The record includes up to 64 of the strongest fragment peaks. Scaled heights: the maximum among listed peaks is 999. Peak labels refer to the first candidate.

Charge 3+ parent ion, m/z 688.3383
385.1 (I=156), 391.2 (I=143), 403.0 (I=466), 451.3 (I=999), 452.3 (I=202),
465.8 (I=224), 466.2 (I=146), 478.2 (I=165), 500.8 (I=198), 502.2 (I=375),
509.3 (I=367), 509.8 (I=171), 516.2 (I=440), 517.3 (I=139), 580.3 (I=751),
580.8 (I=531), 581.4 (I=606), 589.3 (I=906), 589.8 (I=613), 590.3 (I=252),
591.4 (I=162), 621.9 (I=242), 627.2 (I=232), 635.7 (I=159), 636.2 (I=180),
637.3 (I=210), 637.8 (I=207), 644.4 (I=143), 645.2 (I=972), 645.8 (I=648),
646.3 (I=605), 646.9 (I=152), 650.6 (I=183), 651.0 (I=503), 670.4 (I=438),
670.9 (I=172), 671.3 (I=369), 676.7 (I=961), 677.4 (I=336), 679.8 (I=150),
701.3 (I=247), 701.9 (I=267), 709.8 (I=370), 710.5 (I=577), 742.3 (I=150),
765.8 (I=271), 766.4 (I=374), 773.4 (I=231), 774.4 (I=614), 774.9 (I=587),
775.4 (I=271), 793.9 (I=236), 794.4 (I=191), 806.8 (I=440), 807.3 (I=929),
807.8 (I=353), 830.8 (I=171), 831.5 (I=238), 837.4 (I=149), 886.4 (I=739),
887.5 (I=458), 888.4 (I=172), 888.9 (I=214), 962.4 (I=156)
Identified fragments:
m/z 451.3: y1
m/z 580.3: y2
m/z 465.8: y5 2+
m/z 589.3: y7 2+
m/z 645.8: y8 2+
m/z 709.8: y9 2+
m/z 774.4: y10 2+
m/z 830.8: y11 2+
m/z 888.9: y12 2+
m/z 403.0: b4
m/z 516.2: b5
m/z 645.2: b6
m/z 773.4: b7
m/z 886.4: b8
m/z 635.7: b11 2+
m/z 742.3: b13 2+
m/z 806.8: b14 2+
m/z 385.1: b4-H2O
m/z 452.3: y1 isotope
m/z 517.3: b5 isotope
m/z 887.5: b8 isotope
Ranking:
#1 (ac)-ASSDLEQLC(cam)SHVNEK(tmtpro) | 99%
Chemical formula: C79[13C]7H140N22[15N]2O32S | Share of listed intensity explained: 41% | Bond coverage: 10 of 14 | Organism: Homo sapiens | Neutral mass: 2061.993 Da

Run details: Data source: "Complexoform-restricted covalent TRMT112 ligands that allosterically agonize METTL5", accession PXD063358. The biological material was derived from Homo sapiens. Experimental condition: strain: Ramos; material: cells; extract: streptavidin enrichment of probe-labelled proteins (protein-directed ABPP); method: TMT multiplex, MS3, Orbitrap; multiplexed conditions: DMSO or competitors FWG-1A, FWG-1B, FWG-2A, FWG-2B (50 µM, 3 h) followed by alkyne probes FWG-3A, FWG-3B, FWG-4A, FWG-4B (10 µM, 1 h); fraction: 04. Proteolytic enzyme: trypsin. MS/MS fragmentation: CID. Fragment m/z values are accurate only to about 0.5.